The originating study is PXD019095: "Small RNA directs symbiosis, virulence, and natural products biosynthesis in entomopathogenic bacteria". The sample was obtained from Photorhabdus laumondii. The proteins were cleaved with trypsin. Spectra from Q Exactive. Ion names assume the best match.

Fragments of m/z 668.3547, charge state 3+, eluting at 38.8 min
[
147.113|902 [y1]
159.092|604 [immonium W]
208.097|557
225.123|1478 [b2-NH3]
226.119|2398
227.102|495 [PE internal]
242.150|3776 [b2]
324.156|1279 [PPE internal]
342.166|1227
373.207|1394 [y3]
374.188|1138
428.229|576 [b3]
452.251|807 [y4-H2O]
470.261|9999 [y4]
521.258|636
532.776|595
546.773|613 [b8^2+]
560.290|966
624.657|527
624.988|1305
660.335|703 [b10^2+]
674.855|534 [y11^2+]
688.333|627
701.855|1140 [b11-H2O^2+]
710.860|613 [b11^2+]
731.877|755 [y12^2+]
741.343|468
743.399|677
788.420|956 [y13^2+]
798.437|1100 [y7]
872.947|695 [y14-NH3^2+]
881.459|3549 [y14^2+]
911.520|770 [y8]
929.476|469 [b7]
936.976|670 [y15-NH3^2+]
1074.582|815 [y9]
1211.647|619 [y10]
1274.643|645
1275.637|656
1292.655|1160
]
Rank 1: LQWLNHHYINTLPPEK - secure
Modifications: none
Calculated mass: 2002.0425 Da
Mass error: -0.1 ppm
Matched intensity: 72%
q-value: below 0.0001
Taxon: Photorhabdus laumondii
Observed mass: 2002.042 Da